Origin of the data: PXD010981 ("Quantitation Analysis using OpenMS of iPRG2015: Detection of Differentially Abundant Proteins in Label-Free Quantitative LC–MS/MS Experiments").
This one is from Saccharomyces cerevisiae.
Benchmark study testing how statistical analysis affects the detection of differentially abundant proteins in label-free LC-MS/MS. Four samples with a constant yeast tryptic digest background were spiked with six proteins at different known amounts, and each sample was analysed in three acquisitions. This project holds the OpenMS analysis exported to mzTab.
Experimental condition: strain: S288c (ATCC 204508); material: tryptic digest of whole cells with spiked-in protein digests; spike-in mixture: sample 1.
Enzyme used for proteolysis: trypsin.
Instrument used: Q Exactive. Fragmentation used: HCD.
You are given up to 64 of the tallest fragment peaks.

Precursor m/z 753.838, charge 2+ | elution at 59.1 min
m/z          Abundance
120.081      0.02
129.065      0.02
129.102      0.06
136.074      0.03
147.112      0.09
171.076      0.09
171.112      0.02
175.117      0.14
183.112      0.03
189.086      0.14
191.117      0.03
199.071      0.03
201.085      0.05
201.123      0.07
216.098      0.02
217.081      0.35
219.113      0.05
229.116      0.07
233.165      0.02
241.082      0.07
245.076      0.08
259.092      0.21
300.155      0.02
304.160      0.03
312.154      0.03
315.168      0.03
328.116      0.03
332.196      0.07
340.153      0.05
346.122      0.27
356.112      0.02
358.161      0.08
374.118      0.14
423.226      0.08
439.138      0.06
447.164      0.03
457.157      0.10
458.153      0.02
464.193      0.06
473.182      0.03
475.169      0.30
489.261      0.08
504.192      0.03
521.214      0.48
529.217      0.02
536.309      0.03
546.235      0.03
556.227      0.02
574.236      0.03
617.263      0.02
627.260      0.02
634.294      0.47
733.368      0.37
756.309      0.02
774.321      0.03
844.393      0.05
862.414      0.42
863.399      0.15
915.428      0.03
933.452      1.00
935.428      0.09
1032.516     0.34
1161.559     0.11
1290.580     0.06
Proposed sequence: TDEEVAEVIGC[Carbamidomethyl]ER (secure)
Elemental formula: C60H99N17O26S
Intensity explained: 81%
Protein match: Amidophosphoribosyltransferase (ADE4, P04046)
Residues: 428-440
Neutral mass: 1505.661 Da
Stretches of unproven order: T1-D2
Fragment matches: y8 (933.452), y4 (521.214), y5 (634.294), y7 (862.414), y6 (733.368), b2 (217.081), y9 (1032.516), b4 (475.169), b3 (346.122), int EE (259.092), a2 (189.086), y1 (175.117), int DEE (374.118), y10 (1161.559), b4-H2O (457.157), int EEV (358.161), int DE (245.076), int EE-H2O (241.082), y11 (1290.580), y3 (464.193), int EEV-H2O (340.153), y7-H2O (844.393), b7 (774.321), b5 (574.236), y3-NH3 (447.164), b3-H2O (328.116), b2-H2O (199.071), y2 (304.160), y8-H2O (915.428), y4-NH3 (504.192), y5-NH3 (617.263), b6-H2O (627.260), b5-H2O (556.227), int EVA (300.155), int VA (171.112), b7-H2O (756.309), int DEE-H2O (356.112)